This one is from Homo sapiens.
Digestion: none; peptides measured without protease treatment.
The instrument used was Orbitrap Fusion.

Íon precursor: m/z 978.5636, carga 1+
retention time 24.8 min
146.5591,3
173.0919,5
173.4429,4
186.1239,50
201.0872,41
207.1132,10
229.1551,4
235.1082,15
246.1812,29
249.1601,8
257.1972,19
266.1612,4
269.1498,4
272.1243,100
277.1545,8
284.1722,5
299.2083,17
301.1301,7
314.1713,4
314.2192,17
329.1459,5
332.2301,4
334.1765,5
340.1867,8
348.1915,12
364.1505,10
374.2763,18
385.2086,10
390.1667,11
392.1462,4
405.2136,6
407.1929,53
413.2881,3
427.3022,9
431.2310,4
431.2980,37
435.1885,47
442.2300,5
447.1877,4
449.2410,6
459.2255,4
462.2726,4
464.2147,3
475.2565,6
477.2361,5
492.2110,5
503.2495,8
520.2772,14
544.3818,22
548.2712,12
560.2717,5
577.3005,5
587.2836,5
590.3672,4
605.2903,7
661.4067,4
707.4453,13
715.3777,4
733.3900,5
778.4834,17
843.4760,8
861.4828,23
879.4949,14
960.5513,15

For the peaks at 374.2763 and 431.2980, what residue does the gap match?
Peak-to-peak difference 57.0217; matches glycine (G), residue mass 57.0215.

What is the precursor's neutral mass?
With 1.00728 as the proton mass, (m/z − 1.00728) × 1 = 977.556 Da.

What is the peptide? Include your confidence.
AEAYLGKKV
Confidence in the match: secure
Alternatives: none

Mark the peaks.
| m/z | ion |
|---|---|
| 173.0919 | a2 |
| 186.1239 | internal GK |
| 201.0872 | b2 |
| 207.1132 | internal AY-CO |
| 235.1082 | internal AY |
| 246.1812 | y2 |
| 249.1601 | internal YL-CO |
| 257.1972 | internal KK |
| 272.1243 | b3 |
| 277.1545 | internal YL |
| 299.2083 | internal LGK |
| 314.2192 | internal GKK |
| 334.1765 | internal YLG |
| 348.1915 | internal AYL |
| 364.1505 | internal EAY |
| 374.2763 | y3 |
| 405.2136 | internal AYLG |
| 407.1929 | a4 |
| 413.2881 | y4-H2O |
| 427.3022 | internal LGKK |
| 431.2980 | y4 |
| 435.1885 | b4 |
| 462.2726 | internal YLGK |
| 477.2361 | internal EAYL |
| 520.2772 | a5 |
| 544.3818 | y5 |
| 548.2712 | b5 |
| 577.3005 | a6 |
| 587.2836 | b6-H2O |
| 605.2903 | b6 |
| 707.4453 | y6 |
| 715.3777 | b7-H2O |
| 733.3900 | b7 |
| 778.4834 | y7 |
| 843.4760 | b8-H2O |
| 861.4828 | b8 |
| 960.5513 | precursor-H2O |

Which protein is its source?
Endoplasmic reticulum chaperone BiP (HSPA5, P11021), residues 157 to 165.